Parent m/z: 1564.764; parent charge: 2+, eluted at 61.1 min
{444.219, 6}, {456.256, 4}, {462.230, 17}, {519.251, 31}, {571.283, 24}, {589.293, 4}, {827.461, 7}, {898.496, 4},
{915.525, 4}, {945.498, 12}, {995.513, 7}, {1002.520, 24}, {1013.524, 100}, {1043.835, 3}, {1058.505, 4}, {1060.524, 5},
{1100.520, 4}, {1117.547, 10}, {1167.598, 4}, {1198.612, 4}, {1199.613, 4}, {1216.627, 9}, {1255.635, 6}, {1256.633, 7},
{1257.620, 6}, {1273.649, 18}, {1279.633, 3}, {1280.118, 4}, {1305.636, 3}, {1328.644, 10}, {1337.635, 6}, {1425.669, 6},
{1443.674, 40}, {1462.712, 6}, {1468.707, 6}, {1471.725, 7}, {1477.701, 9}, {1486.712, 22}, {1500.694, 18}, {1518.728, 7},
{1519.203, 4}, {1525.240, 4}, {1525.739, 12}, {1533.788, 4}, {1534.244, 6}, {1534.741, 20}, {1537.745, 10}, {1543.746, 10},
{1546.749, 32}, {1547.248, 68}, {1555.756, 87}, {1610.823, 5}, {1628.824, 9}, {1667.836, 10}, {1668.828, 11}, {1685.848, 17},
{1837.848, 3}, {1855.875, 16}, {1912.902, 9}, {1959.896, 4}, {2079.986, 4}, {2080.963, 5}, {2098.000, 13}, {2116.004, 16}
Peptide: GELRDTILDWEDSLPDRDLALADE(cam)ASR, uncertain, 40% / GELRDTILDWEDSLPDRDLALAD(cam)EASR, outside chance, 20% / GELRDTILDWEDSLPDRD(cam)LALADEASR, outside chance, 10% / other, outside chance, 30%
Too few site-determining ions to place the modification firmly.
Peak labels under the best match: 519.251 is y4, 1002.520 is y9, 1117.547 is y10, 1273.649 is y11, 1685.848 is y15, 2116.004 is y18, 1058.505 is y18^2+, 1471.725 is y25^2+, 456.256 is b4, 571.283 is b5, 898.496 is b8, 1013.524 is b9, 1199.613 is b10, 1328.644 is b11, 1443.674 is b12, 1855.875 is b16, 1305.636 is b23^2+, 1477.701 is b26^2+, 1100.520 is y10-NH3, 1255.635 is y11-H2O, 1256.633 is y11-NH3, 1468.707 is y13-NH3, 1667.836 is y15-H2O, 1668.828 is y15-NH3, 1912.902 is y17-NH3, 2098.000 is y18-H2O, 1462.712 is y25-H2O^2+, 995.513 is b9-H2O, 1425.669 is b12-H2O, 1837.848 is b16-H2O, 1555.756 is p-H2O^2+

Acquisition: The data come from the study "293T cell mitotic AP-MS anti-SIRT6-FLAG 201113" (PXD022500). The analysed material came from Homo sapiens. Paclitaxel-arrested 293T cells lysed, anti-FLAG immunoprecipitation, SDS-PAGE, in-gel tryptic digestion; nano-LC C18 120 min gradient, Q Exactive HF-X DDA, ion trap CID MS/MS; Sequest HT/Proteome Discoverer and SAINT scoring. Recorded for this sample: strain: HEK293T; material: cells; treatment: paclitaxel (mitotic arrest); time: mitosis; medium: DMEM with 10% fetal bovine serum; extract: anti-FLAG immunoprecipitation, in-gel digest. Protease: trypsin. Spectra were acquired by HCD fragmentation.